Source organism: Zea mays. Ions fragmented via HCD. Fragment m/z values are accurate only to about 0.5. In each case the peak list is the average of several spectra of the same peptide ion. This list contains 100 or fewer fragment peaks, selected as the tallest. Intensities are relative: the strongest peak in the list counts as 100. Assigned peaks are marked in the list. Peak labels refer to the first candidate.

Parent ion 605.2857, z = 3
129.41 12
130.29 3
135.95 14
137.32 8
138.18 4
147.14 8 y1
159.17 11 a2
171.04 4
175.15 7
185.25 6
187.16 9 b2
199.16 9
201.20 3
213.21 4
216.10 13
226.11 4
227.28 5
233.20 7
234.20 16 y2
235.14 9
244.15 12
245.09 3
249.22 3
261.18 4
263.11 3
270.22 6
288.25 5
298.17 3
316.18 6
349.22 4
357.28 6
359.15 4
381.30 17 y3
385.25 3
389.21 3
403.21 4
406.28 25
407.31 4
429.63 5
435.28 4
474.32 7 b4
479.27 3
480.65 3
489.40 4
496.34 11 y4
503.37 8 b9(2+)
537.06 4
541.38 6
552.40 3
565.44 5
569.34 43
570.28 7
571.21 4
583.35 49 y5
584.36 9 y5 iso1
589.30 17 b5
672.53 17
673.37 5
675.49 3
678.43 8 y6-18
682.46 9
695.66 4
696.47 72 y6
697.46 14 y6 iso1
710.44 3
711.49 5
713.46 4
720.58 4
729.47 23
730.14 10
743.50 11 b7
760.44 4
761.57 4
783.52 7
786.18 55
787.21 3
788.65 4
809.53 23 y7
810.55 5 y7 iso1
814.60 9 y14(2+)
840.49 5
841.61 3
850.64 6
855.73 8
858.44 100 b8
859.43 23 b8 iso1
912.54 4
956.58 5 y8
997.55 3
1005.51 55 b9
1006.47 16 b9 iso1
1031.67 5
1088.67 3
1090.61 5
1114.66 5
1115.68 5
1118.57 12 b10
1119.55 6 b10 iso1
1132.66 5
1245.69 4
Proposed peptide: DAMRDPGDFLLSDFSK [99%]
Molecular formula: C79H120N20O27S; Monoisotopic mass: 1812.8352 Da; Intensity explained: 50%; Bond coverage: 12 of 15; Residues the ladder does not order: D1-A2, M3-R4, P6-G7